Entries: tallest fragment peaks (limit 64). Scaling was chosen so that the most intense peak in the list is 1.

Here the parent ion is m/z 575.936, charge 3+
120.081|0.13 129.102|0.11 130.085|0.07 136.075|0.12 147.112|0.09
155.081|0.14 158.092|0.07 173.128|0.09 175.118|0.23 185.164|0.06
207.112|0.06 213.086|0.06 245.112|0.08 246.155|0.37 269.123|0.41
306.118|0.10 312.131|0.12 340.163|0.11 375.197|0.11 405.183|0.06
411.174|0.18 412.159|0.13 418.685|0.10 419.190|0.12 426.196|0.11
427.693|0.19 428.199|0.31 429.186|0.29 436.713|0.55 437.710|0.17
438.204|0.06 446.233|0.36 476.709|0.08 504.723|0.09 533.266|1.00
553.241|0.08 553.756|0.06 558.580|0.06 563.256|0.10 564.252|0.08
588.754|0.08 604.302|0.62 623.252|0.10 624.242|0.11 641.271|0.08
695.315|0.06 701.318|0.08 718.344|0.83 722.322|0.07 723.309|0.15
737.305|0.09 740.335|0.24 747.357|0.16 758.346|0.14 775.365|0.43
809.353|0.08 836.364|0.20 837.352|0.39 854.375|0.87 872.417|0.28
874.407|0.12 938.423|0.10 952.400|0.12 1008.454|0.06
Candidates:
1. QYHPDVNPGNASAEAR [0.99]
Explained intensity: 81%
Assigned peaks: y1 (175.118), y2 (246.155), y3 (375.197), y4 (446.233), y5 (533.266), y6 (604.302), y7 (718.344), y8 (775.365), y9 (872.417), y9(2+) (436.713), b3 (429.186), b5 (641.271), b6 (740.335), b7 (854.375), b7(2+) (427.693), b9 (1008.454), b9(2+) (504.723), y1-NH3 (158.092), y7-NH3 (701.318), y8-NH3 (758.346), y9-NH3(2+) (428.199), b3-H2O (411.174), b3-NH3 (412.159), b5-H2O (623.252), b5-NH3 (624.242), b5-H2O(2+) (312.131), b6-H2O (722.322), b6-NH3 (723.309), b7-H2O (836.364), b7-NH3 (837.352), b7-H2O(2+) (418.685), b10-NH3(2+) (553.241), b11-NH3(2+) (588.754), internal PG (155.081), internal PD (213.086), internal NPG (269.123), internal PGNA (340.163), internal PDVN (426.196), immonium Y (136.075)

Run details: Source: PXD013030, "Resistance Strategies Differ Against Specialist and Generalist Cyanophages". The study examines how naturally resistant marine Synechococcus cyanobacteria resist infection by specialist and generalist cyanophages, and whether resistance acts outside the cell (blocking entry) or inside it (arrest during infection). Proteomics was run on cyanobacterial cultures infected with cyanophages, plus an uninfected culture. Sample conditions: organism: Synechococcus; treatment: cyanophage infection. Proteins were proteolysed with trypsin. Spectra were recorded on Q Exactive using HCD fragmentation.